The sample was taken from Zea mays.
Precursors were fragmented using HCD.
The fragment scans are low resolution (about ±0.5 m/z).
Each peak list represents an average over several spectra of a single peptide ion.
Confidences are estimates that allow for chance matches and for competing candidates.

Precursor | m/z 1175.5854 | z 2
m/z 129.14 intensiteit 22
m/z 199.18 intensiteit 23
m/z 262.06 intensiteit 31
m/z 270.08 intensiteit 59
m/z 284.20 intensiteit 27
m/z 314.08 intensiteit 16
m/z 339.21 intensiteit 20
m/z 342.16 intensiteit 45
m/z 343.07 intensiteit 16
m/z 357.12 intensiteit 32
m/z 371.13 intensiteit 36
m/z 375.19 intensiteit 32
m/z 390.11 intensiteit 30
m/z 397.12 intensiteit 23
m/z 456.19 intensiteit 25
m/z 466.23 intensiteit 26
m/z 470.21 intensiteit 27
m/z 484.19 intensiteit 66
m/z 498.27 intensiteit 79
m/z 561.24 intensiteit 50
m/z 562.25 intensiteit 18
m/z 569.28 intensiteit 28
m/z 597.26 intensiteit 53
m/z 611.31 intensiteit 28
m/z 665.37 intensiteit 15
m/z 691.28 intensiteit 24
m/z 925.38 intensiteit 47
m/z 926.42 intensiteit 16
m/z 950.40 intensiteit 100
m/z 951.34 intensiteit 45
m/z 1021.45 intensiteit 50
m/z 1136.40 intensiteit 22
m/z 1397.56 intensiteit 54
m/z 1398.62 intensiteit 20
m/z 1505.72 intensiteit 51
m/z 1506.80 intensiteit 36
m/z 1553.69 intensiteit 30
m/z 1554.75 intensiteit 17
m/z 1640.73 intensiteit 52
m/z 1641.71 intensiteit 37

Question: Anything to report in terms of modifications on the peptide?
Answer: Yes, record carbamidomethylation on C12.

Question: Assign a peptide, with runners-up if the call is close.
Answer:
1) IVGVDLISGVTC[+57.0215]DAPYEWLDK, probability 99%

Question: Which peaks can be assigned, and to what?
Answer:
129.14 → y1-18
262.06 → y2
270.08 → b3
357.12 → y3-18
375.19 → y3
456.19 → a5
466.23 → b5-18
484.19 → b5
561.24 → y4
562.25 → y4 isotope
569.28 → a6
597.26 → b6
950.40 → y7
951.34 → y7 isotope
1021.45 → y8
1136.40 → y9
1397.56 → y11
1398.62 → y11 isotope
1553.69 → y13
1554.75 → y13 isotope
1640.73 → y14
1641.71 → y14 isotope

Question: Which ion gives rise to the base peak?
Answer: The m/z 950.40 peak is y7, meaning the last 7 residues (PYEWLDK), charge 1+.

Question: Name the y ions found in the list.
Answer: y2, y3, y4, y7, y8, y9, y11, y13 and y14.

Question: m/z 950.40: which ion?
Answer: m/z 950.40 is y7: the last 7 residues (PYEWLDK), charge 1+.